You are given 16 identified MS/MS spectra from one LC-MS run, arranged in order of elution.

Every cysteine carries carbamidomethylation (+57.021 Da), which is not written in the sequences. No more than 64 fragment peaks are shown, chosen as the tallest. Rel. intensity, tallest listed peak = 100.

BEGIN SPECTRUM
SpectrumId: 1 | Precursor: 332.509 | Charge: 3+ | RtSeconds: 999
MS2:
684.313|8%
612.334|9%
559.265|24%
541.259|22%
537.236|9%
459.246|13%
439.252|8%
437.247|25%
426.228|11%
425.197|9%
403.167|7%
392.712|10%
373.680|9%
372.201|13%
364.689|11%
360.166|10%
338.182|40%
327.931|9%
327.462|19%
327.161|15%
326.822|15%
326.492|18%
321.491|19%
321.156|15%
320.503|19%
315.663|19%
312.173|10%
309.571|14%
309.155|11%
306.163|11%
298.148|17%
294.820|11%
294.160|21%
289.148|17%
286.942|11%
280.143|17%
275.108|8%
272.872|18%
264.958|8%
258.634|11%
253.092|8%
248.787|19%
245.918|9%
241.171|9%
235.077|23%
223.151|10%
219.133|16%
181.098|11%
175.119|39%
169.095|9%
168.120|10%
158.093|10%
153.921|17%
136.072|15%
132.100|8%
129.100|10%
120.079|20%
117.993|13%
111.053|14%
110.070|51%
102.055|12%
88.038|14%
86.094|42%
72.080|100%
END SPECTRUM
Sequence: SKVDEVYR (90%)
Peak annotations:
V immonium: 72.080
y2: 338.182
y1: 175.119
y3: 437.247
b5: 559.265
b5-H2O: 541.259
b5++: 280.143
y3++: 219.133
y2-NH3: 321.156
D immonium: 88.038
E immonium: 102.055
y1-NH3: 158.093

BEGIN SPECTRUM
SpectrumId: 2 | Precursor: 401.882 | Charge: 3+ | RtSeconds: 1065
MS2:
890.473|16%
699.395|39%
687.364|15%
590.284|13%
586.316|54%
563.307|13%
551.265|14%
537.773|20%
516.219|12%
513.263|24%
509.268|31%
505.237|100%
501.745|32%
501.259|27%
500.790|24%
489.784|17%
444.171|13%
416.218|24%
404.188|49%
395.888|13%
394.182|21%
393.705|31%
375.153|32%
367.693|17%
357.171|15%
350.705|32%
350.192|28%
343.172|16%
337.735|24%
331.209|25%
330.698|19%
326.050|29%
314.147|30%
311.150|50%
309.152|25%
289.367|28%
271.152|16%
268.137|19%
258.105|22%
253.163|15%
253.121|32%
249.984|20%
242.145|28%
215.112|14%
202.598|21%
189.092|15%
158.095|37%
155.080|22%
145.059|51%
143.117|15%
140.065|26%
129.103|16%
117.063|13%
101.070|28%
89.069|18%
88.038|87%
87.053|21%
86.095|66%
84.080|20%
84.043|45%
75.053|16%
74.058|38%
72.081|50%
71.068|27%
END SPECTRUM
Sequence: TKDAAVITGGDR (90%)
Peak annotations:
y5: 505.237
D immonium: 88.038
L/I immonium: 86.095
b6: 586.316
V immonium: 72.081
y4: 404.188
b7: 699.395
y1-NH3: 158.095
y5++: 253.121
y7-H2O++: 350.192
b4: 416.218
y4++: 202.598
K-NH3 immonium: 84.080

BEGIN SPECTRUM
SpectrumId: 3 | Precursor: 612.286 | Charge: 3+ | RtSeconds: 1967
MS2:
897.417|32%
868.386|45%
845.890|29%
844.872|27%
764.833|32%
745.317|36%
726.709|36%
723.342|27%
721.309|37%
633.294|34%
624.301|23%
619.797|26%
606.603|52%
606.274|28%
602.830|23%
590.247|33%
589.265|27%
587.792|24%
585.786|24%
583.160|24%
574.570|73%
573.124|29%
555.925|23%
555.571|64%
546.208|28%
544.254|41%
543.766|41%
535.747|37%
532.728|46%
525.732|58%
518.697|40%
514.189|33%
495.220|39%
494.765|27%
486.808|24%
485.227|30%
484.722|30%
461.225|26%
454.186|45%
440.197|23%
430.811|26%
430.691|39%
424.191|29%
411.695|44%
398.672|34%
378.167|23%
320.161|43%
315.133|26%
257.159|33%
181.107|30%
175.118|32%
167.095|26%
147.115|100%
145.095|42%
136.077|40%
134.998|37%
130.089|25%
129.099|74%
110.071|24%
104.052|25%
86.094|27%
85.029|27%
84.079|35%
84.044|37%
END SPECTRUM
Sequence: LGHDEDKTAFMEDAQK (90%)
Peak annotations:
y1: 147.115
parent-NH3+++: 606.603
y7: 868.386
internal TAF: 320.161
y6: 721.309
E-H2O immonium: 84.044
b13++: 745.317
y11-H2O++: 633.294
y2-H2O: 257.159
parent-H2O+++: 606.274
L/I immonium: 86.094
b15++: 844.872
M immonium: 104.052
H immonium: 110.071
b8-NH3++: 440.197

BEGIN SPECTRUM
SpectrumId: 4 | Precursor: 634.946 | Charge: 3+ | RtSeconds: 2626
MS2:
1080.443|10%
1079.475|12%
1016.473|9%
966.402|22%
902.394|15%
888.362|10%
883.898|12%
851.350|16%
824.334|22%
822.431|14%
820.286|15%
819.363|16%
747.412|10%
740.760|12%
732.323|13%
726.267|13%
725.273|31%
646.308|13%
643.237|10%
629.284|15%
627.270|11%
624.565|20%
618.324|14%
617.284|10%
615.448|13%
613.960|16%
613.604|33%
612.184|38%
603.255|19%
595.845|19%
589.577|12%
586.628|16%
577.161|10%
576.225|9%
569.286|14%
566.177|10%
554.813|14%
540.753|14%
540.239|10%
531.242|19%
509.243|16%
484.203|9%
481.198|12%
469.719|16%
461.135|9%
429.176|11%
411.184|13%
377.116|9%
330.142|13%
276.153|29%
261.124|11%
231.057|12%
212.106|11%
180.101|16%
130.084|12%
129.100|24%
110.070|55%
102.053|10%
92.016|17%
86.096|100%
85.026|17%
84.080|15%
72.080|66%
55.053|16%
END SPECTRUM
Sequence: HDDEDIVIM(ox)SDHGFEK (90%)
Peak annotations:
L/I immonium: 86.096
V immonium: 72.080
H immonium: 110.070
b5: 612.184
parent-CH4SO+++: 613.604
b6: 725.273
y2: 276.153
y1-H2O: 129.100
b7: 824.334
y8: 966.402
y9-H2O++: 531.242
y7: 819.363
y8-CH4SO: 902.394
K-NH3 immonium: 84.080
y6: 732.323
y11++: 646.308
y1-NH3: 130.084
y9: 1079.475
E immonium: 102.053
y9++: 540.239

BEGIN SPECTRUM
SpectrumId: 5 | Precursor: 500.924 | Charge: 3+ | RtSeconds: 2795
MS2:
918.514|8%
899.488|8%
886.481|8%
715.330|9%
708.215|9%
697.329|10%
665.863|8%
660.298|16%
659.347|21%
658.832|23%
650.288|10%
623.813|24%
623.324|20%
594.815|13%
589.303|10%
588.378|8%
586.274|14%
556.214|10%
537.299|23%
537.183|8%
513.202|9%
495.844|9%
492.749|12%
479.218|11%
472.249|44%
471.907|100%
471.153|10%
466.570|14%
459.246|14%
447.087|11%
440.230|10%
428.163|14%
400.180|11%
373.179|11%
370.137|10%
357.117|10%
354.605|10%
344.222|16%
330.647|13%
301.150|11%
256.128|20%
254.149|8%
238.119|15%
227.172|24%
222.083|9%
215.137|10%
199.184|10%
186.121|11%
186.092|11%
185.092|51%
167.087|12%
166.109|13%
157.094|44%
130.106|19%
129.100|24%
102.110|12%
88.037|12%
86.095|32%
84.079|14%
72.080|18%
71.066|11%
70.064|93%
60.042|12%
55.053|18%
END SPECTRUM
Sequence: SPAGDGVDDVKEALK (99%)
Peak annotations:
P immonium: 70.064
b2: 185.092
a2: 157.094
L/I immonium: 86.095
y1-H2O: 129.100
y10++: 537.299
y13++: 658.832
y12++: 623.324
b3: 256.128
V immonium: 72.080
y6++: 344.222
b3-H2O: 238.119
y8++: 459.246
y11++: 594.815
P immonium 13C: 71.066
y5: 588.378
y8-H2O: 899.488

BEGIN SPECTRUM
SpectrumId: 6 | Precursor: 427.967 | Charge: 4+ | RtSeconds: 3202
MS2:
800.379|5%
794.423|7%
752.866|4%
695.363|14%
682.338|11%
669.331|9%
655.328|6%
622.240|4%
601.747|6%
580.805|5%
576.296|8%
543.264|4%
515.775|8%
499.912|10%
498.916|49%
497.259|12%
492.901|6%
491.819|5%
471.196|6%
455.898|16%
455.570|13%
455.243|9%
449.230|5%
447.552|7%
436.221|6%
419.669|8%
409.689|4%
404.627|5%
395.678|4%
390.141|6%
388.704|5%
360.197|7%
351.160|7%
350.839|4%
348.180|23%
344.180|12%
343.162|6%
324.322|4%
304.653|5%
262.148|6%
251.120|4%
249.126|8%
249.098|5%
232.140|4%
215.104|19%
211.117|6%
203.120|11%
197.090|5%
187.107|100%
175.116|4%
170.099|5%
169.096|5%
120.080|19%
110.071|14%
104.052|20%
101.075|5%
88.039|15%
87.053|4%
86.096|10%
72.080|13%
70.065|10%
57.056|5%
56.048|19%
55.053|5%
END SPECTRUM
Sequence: DVMGFEHVVPTHQGR (90%)
Peak annotations:
a2: 187.107
y13+++: 498.916
y6++: 348.180
M immonium: 104.052
F immonium: 120.080
b2: 215.104
a1: 88.039
y6: 695.363
H immonium: 110.071
V immonium: 72.080
y4: 497.259
y12++: 682.338
P immonium: 70.065
y12+++: 455.243
y9++: 515.775
y3: 360.197
y7: 794.423
internal GFEH: 471.196
y11+++: 436.221
b2-H2O: 197.090
y7-H2O++: 388.704
y2: 232.140
y1: 175.116

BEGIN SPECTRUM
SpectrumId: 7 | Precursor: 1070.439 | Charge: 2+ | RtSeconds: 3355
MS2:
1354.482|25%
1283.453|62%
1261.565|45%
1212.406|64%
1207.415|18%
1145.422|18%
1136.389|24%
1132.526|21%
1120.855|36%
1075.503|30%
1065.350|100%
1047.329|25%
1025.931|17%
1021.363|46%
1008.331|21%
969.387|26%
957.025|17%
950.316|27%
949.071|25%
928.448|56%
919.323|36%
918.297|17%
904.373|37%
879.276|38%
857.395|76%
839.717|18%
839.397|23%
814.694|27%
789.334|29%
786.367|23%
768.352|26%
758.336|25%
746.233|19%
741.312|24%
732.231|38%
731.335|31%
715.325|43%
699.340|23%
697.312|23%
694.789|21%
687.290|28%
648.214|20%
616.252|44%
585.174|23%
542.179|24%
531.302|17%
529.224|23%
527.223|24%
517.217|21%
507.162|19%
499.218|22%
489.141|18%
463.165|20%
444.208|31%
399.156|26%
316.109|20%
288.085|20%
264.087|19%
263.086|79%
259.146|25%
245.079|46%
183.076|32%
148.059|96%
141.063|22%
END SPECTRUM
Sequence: VASGEGDVAAAFGEGDDEEADE (90%)
Peak annotations:
y10: 1065.350
y1: 148.059
y2: 263.086
b10: 857.395
y11: 1212.406
y12: 1283.453
b11: 928.448
y2-H2O: 245.079
b14: 1261.565
b7: 616.252
b8: 715.325
y8: 879.276
b5: 444.208
b12: 1075.503
b9-H2O: 768.352
y13: 1354.482
y10-H2O: 1047.329
b10-H2O: 839.397
b9: 786.367
b8-H2O: 697.312
b13: 1132.526
y9: 1008.331
y4: 463.165
y3-H2O: 316.109

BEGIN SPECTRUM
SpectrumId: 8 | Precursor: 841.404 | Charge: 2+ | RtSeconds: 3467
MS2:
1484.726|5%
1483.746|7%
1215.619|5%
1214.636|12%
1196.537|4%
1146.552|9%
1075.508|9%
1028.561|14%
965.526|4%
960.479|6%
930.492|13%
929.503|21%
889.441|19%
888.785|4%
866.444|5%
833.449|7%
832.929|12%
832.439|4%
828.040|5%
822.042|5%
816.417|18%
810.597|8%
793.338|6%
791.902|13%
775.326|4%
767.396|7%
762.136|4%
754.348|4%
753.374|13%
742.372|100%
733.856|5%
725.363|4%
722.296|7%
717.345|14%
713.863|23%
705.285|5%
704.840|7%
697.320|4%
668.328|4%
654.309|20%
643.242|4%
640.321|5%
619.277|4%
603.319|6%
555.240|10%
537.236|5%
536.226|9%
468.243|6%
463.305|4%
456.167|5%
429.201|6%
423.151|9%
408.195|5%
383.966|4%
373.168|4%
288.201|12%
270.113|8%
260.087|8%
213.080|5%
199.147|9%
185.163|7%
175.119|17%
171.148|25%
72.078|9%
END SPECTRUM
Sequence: GSDYLADAPAAETLCK (90%)
Peak annotations:
y8: 889.441
y10: 1075.508
b5: 536.226
b4: 423.151
y11: 1146.552
b3: 260.087
b7: 722.296
y9: 960.479
b8: 793.338
b8-H2O: 775.326

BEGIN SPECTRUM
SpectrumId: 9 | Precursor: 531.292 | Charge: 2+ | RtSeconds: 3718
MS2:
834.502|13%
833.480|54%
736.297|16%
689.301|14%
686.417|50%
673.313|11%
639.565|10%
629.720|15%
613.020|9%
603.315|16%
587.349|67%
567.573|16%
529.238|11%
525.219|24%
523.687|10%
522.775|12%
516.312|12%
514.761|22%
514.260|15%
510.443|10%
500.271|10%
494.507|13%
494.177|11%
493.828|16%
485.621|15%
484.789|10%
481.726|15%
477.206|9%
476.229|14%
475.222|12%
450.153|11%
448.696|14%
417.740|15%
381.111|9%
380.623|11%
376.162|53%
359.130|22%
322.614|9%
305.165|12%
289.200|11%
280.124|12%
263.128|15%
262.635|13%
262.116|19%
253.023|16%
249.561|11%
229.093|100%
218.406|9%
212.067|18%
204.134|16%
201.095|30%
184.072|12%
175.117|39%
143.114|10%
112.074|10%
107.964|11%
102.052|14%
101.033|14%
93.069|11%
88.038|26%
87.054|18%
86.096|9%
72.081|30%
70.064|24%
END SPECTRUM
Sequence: NNFVAEVIR (99%)
Peak annotations:
b2: 229.093
y5: 587.349
y7: 833.480
b3: 376.162
y6: 686.417
y1: 175.117
a2: 201.095
V immonium: 72.081
b3-NH3: 359.130
internal NF: 262.116
a1: 87.054
b2-NH3: 212.067
b4: 475.222
y4: 516.312
parent-NH3++: 522.775
b5-NH3: 529.238
L/I immonium: 86.096

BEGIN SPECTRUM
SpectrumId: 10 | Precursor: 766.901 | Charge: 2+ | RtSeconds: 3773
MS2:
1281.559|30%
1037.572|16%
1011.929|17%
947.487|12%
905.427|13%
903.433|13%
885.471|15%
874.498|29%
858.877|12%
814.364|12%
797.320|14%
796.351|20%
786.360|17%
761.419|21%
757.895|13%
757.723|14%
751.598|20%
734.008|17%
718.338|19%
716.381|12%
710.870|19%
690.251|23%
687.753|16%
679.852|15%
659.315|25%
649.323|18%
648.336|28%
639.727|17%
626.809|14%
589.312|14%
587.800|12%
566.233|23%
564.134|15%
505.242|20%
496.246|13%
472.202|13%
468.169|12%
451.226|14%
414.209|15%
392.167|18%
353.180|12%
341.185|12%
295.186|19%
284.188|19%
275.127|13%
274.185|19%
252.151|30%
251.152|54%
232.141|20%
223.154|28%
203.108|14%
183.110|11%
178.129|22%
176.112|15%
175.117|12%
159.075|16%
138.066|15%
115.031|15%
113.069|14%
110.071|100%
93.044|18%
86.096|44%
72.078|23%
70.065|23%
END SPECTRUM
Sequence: TGLSHYLLGSVTER (90%)
Peak annotations:
H immonium: 110.071
L/I immonium: 86.096
y8: 874.498
y6: 648.336
b6: 659.315
V immonium: 72.078
y7: 761.419
b2: 159.075
y9: 1037.572
b13++: 679.852
b8: 885.471
parent-H2O++: 757.895
b5: 496.246
y13++: 716.381
b4-H2O: 341.185
y1: 175.117

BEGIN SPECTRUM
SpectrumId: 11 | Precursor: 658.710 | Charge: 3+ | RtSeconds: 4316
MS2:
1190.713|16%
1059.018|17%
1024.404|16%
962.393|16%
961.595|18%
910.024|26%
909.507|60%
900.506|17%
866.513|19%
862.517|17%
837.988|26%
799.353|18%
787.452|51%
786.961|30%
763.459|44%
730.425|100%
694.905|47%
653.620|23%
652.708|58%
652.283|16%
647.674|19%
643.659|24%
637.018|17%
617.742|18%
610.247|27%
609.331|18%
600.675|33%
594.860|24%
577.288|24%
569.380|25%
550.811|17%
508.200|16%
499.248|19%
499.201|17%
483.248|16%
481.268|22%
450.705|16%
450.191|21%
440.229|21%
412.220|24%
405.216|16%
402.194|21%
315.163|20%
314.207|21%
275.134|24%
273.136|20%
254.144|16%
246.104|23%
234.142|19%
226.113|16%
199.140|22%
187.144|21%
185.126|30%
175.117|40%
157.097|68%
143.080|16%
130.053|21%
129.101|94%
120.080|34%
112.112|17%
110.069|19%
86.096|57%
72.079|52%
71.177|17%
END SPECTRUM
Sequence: GVSGTIAAEQVVVGHPALLR (99%)
Peak annotations:
y14++: 730.425
a2: 129.101
b2: 157.097
y18++: 909.507
parent-H2O+++: 652.708
L/I immonium: 86.096
V immonium: 72.079
y13++: 694.905
y7: 763.459
y1: 175.117
y15++: 786.961
y5: 569.380
y11++: 594.860
b5: 402.194
H immonium: 110.069
y9: 961.595
y8: 862.517
b19++: 900.506
internal AA: 143.080

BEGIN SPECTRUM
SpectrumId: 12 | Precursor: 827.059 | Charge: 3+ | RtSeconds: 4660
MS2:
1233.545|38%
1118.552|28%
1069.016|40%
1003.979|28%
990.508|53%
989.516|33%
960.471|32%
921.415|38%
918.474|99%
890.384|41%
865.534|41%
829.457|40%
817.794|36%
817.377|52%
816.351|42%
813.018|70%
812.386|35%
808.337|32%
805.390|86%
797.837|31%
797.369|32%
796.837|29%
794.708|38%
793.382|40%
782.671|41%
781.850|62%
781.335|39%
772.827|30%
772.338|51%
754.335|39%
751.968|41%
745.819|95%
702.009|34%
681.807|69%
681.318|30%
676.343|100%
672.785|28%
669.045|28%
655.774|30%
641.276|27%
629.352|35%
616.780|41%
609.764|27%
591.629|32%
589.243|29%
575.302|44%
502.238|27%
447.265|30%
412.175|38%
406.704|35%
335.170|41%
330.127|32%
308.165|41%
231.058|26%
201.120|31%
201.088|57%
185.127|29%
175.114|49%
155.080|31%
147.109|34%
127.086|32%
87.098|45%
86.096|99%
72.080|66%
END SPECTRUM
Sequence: DDLESQRGPYAEEAIETLEDAK (90%)
Peak annotations:
y6: 676.343
L/I immonium: 86.096
y8: 918.474
b13++: 745.819
y7: 805.390
b14-H2O++: 772.338
y5: 575.302
b11++: 616.780
b14++: 781.335
y9: 989.516
y17++: 960.471
internal AEE: 330.127
y2-NH3: 201.120
b14-NH3++: 772.827
b12-NH3++: 672.785
y10: 1118.552
y18++: 1003.979
b2: 231.058

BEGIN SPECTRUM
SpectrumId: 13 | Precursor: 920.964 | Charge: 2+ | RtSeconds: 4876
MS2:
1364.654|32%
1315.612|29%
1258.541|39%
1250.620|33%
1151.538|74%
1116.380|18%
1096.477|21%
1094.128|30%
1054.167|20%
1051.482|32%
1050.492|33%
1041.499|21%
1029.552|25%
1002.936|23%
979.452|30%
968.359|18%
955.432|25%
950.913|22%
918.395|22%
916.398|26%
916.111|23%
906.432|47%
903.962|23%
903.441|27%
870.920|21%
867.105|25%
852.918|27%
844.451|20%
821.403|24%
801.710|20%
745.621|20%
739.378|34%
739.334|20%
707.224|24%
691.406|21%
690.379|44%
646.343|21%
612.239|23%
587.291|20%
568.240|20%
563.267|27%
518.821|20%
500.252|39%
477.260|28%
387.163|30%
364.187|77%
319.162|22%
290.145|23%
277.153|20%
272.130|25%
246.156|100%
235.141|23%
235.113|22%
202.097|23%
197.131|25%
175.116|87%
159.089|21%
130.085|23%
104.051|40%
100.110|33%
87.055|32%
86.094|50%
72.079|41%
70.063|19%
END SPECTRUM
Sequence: SYLINVTADTQTMLDR (99%)
Peak annotations:
y1: 175.116
b3: 364.187
y10: 1151.538
L/I immonium: 86.094
b6: 690.379
V immonium: 72.079
M immonium: 104.051
y13++: 739.378
y9: 1050.492
y11: 1250.620
N immonium: 87.055
y12: 1364.654
y8: 979.452
y2: 290.145
b8-H2O: 844.451

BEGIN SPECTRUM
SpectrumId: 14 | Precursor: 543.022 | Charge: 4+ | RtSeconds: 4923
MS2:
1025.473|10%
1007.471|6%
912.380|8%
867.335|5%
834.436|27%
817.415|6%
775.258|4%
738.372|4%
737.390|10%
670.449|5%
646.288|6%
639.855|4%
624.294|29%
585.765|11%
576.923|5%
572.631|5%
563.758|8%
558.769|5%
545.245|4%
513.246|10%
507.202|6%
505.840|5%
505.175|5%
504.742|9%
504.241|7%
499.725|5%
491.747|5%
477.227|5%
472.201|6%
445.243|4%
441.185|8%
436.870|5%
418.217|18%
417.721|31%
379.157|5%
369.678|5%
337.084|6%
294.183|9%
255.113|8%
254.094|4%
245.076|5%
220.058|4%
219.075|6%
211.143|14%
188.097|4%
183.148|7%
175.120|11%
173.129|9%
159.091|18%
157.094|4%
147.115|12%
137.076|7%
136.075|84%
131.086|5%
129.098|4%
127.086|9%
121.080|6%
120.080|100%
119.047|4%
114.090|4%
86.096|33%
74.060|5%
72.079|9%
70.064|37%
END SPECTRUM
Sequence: LSWHAGGTGGTYFPLSNEFK (90%)
Peak annotations:
F immonium: 120.080
Y immonium: 136.075
P immonium: 70.064
L/I immonium: 86.096
y7++: 417.721
y5: 624.294
y7: 834.436
W immonium: 159.091
internal PL: 211.143
y1: 147.115
b12-H2O++: 585.765
y6: 737.390
b11: 1025.473
b11++: 513.246
y2: 294.183
a2: 173.129
internal PL-CO: 183.148
b11-H2O++: 504.241
y7-NH3: 817.415
b11-H2O: 1007.471
y1++: 74.060
internal FPLS: 445.243

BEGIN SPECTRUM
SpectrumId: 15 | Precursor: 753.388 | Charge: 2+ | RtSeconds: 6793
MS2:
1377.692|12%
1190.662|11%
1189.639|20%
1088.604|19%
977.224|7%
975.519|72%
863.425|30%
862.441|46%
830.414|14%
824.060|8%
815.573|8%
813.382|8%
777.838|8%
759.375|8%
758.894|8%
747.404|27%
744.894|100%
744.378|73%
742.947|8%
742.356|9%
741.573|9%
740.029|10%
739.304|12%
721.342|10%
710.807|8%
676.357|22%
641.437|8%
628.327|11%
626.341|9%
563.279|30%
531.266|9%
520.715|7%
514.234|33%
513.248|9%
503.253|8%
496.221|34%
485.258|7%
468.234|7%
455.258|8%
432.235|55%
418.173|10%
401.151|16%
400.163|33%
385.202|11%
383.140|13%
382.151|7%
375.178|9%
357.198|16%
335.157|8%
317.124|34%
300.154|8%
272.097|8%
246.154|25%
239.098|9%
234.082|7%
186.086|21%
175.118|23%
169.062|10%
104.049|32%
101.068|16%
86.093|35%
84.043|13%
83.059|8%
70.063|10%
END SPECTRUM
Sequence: QGMTILDALMWAR (99%)
Peak annotations:
parent-H2O++: 744.378
y8: 975.519
y3: 432.235
y7: 862.441
b3: 317.124
b4-H2O: 400.163
b5-NH3: 514.234
y4: 563.279
y6: 747.404
y2: 246.154
y1: 175.118
y5: 676.357
b2: 186.086
y10: 1189.639
y9: 1088.604
b4-NH3: 401.151
b8: 830.414
Q-NH3 immonium: 84.043
y12: 1377.692
b2-NH3: 169.062
b4: 418.173
b7-NH3: 742.356
b5-H2O: 513.248
b6-H2O: 626.341
b5: 531.266
internal LDA: 300.154
b7: 759.375
b8-NH3: 813.382

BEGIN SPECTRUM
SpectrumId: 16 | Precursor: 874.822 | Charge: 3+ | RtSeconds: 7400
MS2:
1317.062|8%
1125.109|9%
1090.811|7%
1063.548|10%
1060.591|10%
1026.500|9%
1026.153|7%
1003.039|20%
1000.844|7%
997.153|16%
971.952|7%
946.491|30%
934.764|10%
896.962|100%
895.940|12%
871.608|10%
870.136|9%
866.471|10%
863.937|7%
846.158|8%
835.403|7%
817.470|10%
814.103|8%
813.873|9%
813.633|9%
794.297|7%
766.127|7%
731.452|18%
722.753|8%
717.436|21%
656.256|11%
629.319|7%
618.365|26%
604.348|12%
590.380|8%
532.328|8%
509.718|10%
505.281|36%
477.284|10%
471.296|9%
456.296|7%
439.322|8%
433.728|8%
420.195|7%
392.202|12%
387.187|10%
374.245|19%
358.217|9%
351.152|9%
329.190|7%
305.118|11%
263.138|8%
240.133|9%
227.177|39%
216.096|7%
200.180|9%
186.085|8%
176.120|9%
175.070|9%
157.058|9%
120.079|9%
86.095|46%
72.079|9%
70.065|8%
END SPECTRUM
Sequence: LLFMILVPAEGGEDHLQILSALSR (90%)
Peak annotations:
y17++: 896.962
L/I immonium: 86.095
b2: 227.177
b4: 505.281
y18++: 946.491
b5: 618.365
y19++: 1003.039
b3: 374.245
b6: 731.452
internal LFM: 392.202
V immonium: 72.079
internal MIL: 358.217
y21++: 1125.109
F immonium: 120.079
P immonium: 70.065

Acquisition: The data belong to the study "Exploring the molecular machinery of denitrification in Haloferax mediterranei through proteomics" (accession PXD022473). The sample was prepared from Haloferax mediterranei ATCC 33500. Sample conditions: strain: R-4 (ATCC 33500); material: membrane fraction (detergent micelles); genotype: wild type; treatment: anaerobic with 50 mM nitrate (denitrifying); time: 6 days anaerobic incubation; medium: 20% salt water with 0.5% yeast extract; extract: Triton X-100 solubilised membrane proteins; method: reversed-phase peptide LC, positive ESI QTOF, Auto MS/MS. Proteins were digested with trypsin. Peptides were fragmented with CID.